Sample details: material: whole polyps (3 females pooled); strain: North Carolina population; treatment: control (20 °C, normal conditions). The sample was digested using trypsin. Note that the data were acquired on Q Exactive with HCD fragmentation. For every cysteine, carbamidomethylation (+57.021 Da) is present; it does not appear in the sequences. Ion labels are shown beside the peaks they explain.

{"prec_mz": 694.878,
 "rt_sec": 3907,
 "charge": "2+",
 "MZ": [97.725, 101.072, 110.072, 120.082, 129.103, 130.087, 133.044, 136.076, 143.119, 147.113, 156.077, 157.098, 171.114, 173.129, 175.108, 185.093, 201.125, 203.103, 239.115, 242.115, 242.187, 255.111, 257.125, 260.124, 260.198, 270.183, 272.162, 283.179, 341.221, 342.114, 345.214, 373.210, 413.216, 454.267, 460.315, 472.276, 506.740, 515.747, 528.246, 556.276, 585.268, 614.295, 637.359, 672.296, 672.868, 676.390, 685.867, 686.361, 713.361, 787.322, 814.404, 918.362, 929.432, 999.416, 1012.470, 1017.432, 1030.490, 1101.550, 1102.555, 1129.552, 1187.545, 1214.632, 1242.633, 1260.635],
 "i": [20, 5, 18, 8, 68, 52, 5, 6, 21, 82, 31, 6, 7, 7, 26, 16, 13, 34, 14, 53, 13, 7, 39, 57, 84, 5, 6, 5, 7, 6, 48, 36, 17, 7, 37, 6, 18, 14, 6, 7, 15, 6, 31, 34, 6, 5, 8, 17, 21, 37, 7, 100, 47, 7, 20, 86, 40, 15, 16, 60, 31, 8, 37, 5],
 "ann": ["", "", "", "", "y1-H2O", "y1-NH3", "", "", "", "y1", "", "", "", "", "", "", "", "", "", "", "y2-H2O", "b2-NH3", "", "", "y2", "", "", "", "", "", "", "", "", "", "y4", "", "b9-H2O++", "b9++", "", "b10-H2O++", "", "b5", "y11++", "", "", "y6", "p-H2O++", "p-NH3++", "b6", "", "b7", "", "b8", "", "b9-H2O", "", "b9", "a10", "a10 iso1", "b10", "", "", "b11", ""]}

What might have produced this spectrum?
  DRVNEVTDTVLK	almost certain

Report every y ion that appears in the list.
y1, y2, y4, y6 and y11.

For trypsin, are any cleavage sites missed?
1 left uncut: after R2.

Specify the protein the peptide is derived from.
Succinate-semialdehyde dehydrogenase (NEMVEDRAFT_v1g162370, A7RT61), residues 214 to 225.

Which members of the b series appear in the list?
b5, b6, b7, b8, b9, b10 and b11.